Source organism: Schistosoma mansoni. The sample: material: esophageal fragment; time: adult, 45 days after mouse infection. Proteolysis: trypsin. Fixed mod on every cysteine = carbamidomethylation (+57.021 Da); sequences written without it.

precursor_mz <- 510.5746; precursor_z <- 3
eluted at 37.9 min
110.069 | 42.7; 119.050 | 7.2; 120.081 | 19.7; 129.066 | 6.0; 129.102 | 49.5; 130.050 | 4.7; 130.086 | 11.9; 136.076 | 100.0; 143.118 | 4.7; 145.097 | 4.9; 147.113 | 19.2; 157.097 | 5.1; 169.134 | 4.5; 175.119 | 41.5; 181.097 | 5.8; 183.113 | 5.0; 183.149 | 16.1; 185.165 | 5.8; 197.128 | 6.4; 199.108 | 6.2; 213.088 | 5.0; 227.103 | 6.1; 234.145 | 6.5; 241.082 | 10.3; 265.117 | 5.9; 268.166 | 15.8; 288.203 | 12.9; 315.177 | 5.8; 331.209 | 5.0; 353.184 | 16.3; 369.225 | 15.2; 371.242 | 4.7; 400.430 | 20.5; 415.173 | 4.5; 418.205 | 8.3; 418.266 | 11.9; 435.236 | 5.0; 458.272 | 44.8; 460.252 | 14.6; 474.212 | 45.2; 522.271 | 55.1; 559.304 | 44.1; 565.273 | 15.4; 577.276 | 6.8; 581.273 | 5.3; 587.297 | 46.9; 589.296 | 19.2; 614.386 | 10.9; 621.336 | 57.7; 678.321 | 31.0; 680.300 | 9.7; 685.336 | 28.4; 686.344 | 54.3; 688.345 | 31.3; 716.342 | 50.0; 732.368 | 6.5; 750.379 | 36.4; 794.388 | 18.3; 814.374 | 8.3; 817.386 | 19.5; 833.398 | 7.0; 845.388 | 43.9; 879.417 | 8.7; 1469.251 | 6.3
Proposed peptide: MREGIEEYSM[Oxidation]LR
Match probability: 99%
Mods: oxidation on M10
Elemental formula: C63H104N18O22S2
Intensity explained: 55%
Taxon: Schistosoma mansoni
Order not shown by the fragments: M1-G4
Matched peaks:
110.069 | 42.7 <unassigned>; 119.050 | 7.2 <unassigned>; 120.081 | 19.7 <unassigned>; 129.066 | 6.0 <unassigned>; 129.102 | 49.5 <unassigned>; 130.050 | 4.7 <unassigned>; 130.086 | 11.9 <unassigned>; 136.076 | 100.0 <Imm-Y>; 143.118 | 4.7 <unassigned>; 145.097 | 4.9 <unassigned>; 147.113 | 19.2 <unassigned>; 157.097 | 5.1 <unassigned>; 169.134 | 4.5 <unassigned>; 175.119 | 41.5 <y1>; 181.097 | 5.8 <unassigned>; 183.113 | 5.0 <unassigned>; 183.149 | 16.1 <unassigned>; 185.165 | 5.8 <unassigned>; 197.128 | 6.4 <unassigned>; 199.108 | 6.2 <unassigned>; 213.088 | 5.0 <unassigned>; 227.103 | 6.1 <unassigned>; 234.145 | 6.5 <unassigned>; 241.082 | 10.3 <unassigned>; 265.117 | 5.9 <unassigned>; 268.166 | 15.8 <unassigned>; 288.203 | 12.9 <y2>; 315.177 | 5.8 <unassigned>; 331.209 | 5.0 <unassigned>; 353.184 | 16.3 <unassigned>; 369.225 | 15.2 <unassigned>; 371.242 | 4.7 <y3-CH4SO>; 400.430 | 20.5 <unassigned>; 415.173 | 4.5 <unassigned>; 418.205 | 8.3 <unassigned>; 418.266 | 11.9 <unassigned>; 435.236 | 5.0 <y3>; 458.272 | 44.8 <y4-CH4SO>; 460.252 | 14.6 <unassigned>; 474.212 | 45.2 <b4>; 522.271 | 55.1 <y4>; 559.304 | 44.1 <a5>; 565.273 | 15.4 <unassigned>; 577.276 | 6.8 <unassigned>; 581.273 | 5.3 <unassigned>; 587.297 | 46.9 <b5>; 589.296 | 19.2 <unassigned>; 614.386 | 10.9 <unassigned>; 621.336 | 57.7 <y5-CH4SO>; 678.321 | 31.0 <unassigned>; 680.300 | 9.7 <unassigned>; 685.336 | 28.4 <y5>; 686.344 | 54.3 <unassigned>; 688.345 | 31.3 <a6>; 716.342 | 50.0 <b6>; 732.368 | 6.5 <unassigned>; 750.379 | 36.4 <y6-CH4SO>; 794.388 | 18.3 <unassigned>; 814.374 | 8.3 <y6>; 817.386 | 19.5 <a7>; 833.398 | 7.0 <unassigned>; 845.388 | 43.9 <b7>; 879.417 | 8.7 <y7-CH4SO>; 1469.251 | 6.3 <unassigned>
Looks chimeric with: IVDKVSSIPEEVGR, charge 3, m/z 509.95; its peaks: 331.21 [y3] | 460.25 [y4] | 589.30 [y5] | 686.34 [y6]